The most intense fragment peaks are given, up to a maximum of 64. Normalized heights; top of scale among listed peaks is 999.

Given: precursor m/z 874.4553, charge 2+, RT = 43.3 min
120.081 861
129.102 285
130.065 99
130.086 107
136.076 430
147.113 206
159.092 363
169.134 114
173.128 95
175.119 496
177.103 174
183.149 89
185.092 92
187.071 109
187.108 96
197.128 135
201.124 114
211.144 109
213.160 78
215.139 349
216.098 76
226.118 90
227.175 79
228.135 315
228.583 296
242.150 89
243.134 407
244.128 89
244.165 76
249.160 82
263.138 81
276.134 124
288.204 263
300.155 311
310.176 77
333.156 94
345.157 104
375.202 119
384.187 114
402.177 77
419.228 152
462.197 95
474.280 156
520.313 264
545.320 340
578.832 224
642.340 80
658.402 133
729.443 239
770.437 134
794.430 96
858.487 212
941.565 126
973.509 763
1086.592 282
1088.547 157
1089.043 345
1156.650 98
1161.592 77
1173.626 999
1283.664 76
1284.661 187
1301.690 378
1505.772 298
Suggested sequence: LEGFQSIDEAIAWLR
How sure: 0.99
Modified residues: none | Molecular formula: C80H122N20O24 | Share of listed intensity explained: 60% | Cleavages seen: 13 of 14 | Order taken from the database: L1-E2
Marked peaks: 120.08: imm. F, 159.09: imm. W, 173.13: internal SI-28, 175.12: y1, 187.07: internal EG, 201.12: internal SI, 215.14: a2, 216.10: internal QS, 243.13: b2, 276.13: internal FQ, 288.20: y2, 300.16: b3, 333.16: internal GFQ, 462.20: internal EGFQ, 474.28: y3, 545.32: y4, 642.34: y11-18^2, 658.40: y5, 729.44: y6, 858.49: y7, 973.51: y8, 1086.59: y9, 1173.63: y10, 1283.66: y11-18, 1284.66: y11-17, 1301.69: y11, 1505.77: y13

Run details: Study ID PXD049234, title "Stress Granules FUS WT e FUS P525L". The sample material stems from Homo sapiens. Experimental condition: material: stress granule immunoprecipitate; genotype: FUS P525L; treatment: anti-GFP pull-down (GFP-G3BP1); stress: sodium arsenite 0.5 mM. Proteolysis was carried out with trypsin. MS2 spectra: HCD, acquired on Orbitrap Exploris 480.